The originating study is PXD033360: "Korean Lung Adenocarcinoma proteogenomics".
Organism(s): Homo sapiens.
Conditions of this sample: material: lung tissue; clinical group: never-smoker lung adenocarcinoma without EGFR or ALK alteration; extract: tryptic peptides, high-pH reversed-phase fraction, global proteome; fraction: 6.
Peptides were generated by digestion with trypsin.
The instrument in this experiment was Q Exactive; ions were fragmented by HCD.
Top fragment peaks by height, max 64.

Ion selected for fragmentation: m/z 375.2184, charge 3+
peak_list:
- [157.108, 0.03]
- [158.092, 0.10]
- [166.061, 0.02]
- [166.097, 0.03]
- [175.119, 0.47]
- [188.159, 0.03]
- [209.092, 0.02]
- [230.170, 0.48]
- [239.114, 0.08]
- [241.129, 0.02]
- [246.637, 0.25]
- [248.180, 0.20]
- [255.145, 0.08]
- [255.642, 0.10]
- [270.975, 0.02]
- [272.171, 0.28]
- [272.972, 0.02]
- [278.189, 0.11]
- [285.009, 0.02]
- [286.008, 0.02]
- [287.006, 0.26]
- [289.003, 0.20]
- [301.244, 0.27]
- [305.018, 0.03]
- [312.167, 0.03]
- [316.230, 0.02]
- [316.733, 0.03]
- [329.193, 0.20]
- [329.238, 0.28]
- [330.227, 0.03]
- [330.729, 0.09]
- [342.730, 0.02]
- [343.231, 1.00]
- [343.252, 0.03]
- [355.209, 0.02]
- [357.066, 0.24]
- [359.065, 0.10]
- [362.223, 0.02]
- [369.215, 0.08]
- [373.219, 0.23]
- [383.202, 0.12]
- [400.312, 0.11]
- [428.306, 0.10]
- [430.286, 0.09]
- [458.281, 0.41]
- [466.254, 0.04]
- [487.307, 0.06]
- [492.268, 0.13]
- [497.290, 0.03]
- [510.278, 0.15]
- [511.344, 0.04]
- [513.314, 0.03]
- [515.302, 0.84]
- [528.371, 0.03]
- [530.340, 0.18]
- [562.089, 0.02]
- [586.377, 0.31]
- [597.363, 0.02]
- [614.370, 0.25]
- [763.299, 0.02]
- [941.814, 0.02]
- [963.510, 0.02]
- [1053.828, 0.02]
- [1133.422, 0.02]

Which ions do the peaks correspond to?
175.119 [y(1)], 272.171 [y(2)], 373.219 [y(3)], 510.278 [y(4)], 255.642 [y(4) 2+], 329.238 [b(1)], 458.281 [b(2)], 515.302 [b(3)], 614.370 [b(4)], 157.108 [y(1)-H2O], 158.092 [y(1)-NH3], 255.145 [y(2)-NH3], 355.209 [y(3)-H2O], 492.268 [y(4)-H2O], 246.637 [y(4)-H2O 2+], 497.290 [b(3)-H2O], 301.244 [a(1)], 430.286 [a(2)], 487.307 [a(3)], 586.377 [a(4)], 369.215 [p-H2O 3+], 239.114 [HT internal], 230.170 [whole tag]

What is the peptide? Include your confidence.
{"[+229.1629]-VEGVHTPR": 0.99}

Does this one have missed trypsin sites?
None.

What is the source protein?
Phosphofurin acidic cluster sorting protein 1 (PACS1, Q6VY07), residues 499 to 506.

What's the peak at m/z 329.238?
The peak at m/z 329.238 comes from b(1), that is, the first residue (V), charge 1+.

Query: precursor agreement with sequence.
The m/z should be 375.2189 in theory, so the error is -1.3 ppm.